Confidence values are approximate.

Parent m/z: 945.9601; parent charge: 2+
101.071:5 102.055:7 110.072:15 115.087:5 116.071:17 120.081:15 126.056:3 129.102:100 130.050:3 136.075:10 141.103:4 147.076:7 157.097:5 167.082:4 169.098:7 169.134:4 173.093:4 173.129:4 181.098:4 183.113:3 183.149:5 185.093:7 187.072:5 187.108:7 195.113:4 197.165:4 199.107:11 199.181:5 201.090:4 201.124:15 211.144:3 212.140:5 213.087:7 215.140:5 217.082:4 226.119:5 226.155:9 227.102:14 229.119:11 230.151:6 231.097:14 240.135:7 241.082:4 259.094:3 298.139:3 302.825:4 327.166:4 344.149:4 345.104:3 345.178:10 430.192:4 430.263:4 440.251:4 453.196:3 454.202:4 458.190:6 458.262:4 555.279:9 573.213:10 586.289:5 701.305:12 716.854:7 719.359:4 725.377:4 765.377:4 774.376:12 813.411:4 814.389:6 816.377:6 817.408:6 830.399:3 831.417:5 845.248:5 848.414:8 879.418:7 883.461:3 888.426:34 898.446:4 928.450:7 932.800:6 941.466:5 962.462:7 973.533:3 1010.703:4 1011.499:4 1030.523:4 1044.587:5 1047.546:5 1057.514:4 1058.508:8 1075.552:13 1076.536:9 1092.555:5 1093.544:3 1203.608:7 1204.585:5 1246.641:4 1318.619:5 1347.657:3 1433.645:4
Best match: KTDLNFENLKGGDDLDP, probability 99%
Theoretical neutral mass: 1889.9007 Da; Precursor error: +2.6 ppm; Bond coverage: 10 of 16; Measured neutral mass: 1889.906 Da; Order taken from the database: K1-T2, N5-E7, K10-D13
Annotated peaks: 116.071: y1, 231.097: y2, 816.377: y8, 1433.645: y13, 230.151: b2, 345.178: b3, 458.262: b4, 848.414: b7, 962.462: b8, 1075.552: b9, 716.854: b13(2+), 774.376: b14(2+), 888.426: b16(2+), 213.087: y2-H2O, 212.140: b2-H2O, 327.166: b3-H2O, 440.251: b4-H2O, 555.279: b5-NH3, 830.399: b7-H2O, 1057.514: b9-H2O, 1058.508: b9-NH3, 765.377: b14-H2O(2+), 879.418: b16-H2O(2+), 1047.546: a9, 344.149: internal DDL, 345.104: internal GGDD, 102.055: immonium E, 120.081: immonium F

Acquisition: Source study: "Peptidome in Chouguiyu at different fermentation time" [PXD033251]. Organism: Siniperca chuatsi. The study profiles the peptidome of Chouguiyu, a traditional fermented mandarin fish, after 0, 4 and 8 days of fermentation, with three samples per time point. It aims to identify ACE inhibitory peptides, their precursor proteins, and the microbes whose proteases may form them. Fish homogenised in 0.01 M HCl, ethanol precipitation of protein, desalting, lyophilisation, Oasis HLB and MCX cleanup; Easy-nLC 1200 C18 90 min gradient, Q Exactive HF-X positive mode, m/z 350-1500, data-dependent top-20 MS/MS. Recorded for this sample: material: fermented fish (Chouguiyu); treatment: spontaneous fermentation; time: 8 days fermentation; extract: peptide extract (0.01 M HCl, ethanol deproteinised). The samples were not digested with a protease. Dissociation method: HCD.